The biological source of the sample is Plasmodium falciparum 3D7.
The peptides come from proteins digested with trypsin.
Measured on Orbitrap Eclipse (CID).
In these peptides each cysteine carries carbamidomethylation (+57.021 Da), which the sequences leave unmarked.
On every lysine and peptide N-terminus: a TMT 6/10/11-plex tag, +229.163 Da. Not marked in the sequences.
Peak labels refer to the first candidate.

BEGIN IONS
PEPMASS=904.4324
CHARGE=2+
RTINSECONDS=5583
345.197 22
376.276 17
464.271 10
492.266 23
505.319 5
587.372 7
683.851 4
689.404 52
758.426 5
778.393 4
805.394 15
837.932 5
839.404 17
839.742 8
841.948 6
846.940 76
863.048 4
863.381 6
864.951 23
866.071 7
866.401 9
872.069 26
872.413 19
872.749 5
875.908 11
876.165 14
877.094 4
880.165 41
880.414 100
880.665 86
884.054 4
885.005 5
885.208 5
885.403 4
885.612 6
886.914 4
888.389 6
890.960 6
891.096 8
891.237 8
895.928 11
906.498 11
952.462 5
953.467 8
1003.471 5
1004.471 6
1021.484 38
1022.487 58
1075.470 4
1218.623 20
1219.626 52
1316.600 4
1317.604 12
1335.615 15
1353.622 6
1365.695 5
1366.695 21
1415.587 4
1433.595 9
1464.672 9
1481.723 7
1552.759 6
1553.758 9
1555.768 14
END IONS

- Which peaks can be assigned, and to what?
  376.276 y(1) +K, 505.319 y(2) +E, 689.404 y(4) +PS, 1003.471 y(6) +FS[+79.9663], 1316.600 y(9) +PSE, 345.197 b(1) +D, 492.266 b(2) +F, 805.394 b(5) +PSE, 952.462 b(6) +F, 758.426 y(5)-H3PO4, 1218.623 y(9)-H3PO4, 1365.695 y(10)-H3PO4, 1021.484 b(7)-H3PO4, 464.271 a(2), 1004.471 y(6) M+1

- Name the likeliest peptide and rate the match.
  DFPSEFS[+79.9663]PSEK
P(correct): 99%
Other possibilities: none